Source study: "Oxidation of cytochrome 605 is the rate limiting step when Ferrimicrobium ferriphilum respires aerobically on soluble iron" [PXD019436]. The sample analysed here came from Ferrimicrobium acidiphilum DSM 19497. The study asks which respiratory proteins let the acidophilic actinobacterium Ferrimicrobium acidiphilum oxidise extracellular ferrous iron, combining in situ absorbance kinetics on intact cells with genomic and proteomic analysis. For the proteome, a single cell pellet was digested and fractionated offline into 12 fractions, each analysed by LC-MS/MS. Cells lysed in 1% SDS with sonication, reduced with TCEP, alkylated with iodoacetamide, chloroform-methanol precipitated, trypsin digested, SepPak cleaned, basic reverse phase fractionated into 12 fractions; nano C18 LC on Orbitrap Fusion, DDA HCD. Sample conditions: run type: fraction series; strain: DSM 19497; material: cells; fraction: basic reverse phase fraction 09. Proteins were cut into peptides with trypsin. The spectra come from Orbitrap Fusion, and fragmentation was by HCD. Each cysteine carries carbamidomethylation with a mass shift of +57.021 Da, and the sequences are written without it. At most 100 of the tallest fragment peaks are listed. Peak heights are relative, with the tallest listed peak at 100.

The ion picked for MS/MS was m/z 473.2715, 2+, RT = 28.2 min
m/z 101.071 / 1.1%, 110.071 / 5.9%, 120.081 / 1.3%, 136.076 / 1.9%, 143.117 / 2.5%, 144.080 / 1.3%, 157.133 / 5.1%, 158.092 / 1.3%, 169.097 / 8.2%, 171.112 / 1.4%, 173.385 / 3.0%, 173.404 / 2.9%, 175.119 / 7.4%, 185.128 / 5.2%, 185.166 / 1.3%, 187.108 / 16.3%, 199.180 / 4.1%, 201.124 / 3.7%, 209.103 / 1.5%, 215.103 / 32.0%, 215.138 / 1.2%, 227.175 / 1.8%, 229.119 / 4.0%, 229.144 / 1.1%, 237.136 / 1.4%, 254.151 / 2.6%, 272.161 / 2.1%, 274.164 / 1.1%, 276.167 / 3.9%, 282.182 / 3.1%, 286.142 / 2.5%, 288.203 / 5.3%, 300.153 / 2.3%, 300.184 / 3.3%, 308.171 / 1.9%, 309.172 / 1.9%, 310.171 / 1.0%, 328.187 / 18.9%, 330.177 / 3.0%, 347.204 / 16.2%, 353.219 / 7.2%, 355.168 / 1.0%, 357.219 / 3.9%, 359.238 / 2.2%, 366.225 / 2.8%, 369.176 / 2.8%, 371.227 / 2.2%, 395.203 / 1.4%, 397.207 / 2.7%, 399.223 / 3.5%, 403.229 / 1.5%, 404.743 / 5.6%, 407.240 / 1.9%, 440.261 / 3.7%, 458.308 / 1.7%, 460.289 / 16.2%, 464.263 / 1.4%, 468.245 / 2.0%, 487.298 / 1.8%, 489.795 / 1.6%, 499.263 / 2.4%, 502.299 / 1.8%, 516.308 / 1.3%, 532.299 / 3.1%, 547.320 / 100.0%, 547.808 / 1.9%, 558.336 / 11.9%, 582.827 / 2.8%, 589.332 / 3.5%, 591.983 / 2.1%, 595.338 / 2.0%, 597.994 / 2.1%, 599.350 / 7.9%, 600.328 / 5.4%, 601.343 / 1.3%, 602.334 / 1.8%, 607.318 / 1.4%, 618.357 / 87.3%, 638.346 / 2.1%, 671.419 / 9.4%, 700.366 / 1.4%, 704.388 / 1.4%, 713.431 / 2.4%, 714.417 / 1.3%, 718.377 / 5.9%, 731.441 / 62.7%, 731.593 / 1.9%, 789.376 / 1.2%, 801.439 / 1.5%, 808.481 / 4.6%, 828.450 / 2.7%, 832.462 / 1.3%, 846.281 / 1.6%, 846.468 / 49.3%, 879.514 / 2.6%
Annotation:
175.119: y1
276.167: y2
347.204: y3
460.289: y4
547.320: y5
274.164: y5 2+
618.357: y6
731.441: y7
366.225: y7 2+
846.468: y8
215.103: b2
328.187: b3
399.223: b4
158.092: y1-NH3
330.177: y3-NH3
713.431: y7-H2O
714.417: y7-NH3
357.219: y7-H2O 2+
828.450: y8-H2O
468.245: b5-H2O
187.108: a2
371.227: a4
464.263: p-H2O 2+
157.133: int. LA-CO
185.128: int. LA
201.124: int. SI
229.119: int. DL
254.151: int. LAS-H2O
272.161: int. LAS
Candidate sequences:
1. VDLASIATR (99%)
Mods: none
Chemical formula: C40H72N12O14
Theoretical neutral mass: 944.5291 Da
Backbone bonds with an ion: 8 of 8
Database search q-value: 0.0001
Organism: Ferrimicrobium acidiphilum
Precursor neutral mass: 944.528 Da
Probable co-eluting peptide: VAVHPDISPVDLR [z=3] - b2 171.112, y2 288.203, y3 403.229, b4 407.240, y4 502.299, y5 599.350